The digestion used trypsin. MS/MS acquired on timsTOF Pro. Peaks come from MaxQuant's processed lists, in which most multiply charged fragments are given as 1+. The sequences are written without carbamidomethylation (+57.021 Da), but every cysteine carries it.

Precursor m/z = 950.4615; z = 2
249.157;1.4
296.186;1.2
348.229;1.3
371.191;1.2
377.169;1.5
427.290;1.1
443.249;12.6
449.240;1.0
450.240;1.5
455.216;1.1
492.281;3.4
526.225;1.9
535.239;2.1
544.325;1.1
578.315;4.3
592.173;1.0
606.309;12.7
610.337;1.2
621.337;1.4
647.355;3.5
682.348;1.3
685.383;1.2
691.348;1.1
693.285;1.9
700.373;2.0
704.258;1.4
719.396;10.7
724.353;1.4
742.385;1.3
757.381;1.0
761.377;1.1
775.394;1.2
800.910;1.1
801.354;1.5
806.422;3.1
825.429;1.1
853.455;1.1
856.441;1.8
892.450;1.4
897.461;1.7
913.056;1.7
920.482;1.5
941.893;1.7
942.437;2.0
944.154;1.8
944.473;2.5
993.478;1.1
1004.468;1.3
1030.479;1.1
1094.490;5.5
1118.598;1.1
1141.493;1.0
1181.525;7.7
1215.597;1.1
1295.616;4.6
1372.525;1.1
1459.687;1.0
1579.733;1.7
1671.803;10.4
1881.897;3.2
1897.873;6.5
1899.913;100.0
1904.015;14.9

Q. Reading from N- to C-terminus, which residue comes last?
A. Lysine, symbol K.

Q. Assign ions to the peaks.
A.
b3: 443.249
a4: 578.315
b4: 606.309
y5: 647.355
b5: 719.396
b6: 806.422
y9: 1094.490
y10: 1181.525
y13: 1671.803
parent: 1899.913

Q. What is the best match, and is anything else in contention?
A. VEK[+86.0368]YISDSMNWLNSK
How sure: 0.90
Lower-ranked matches: -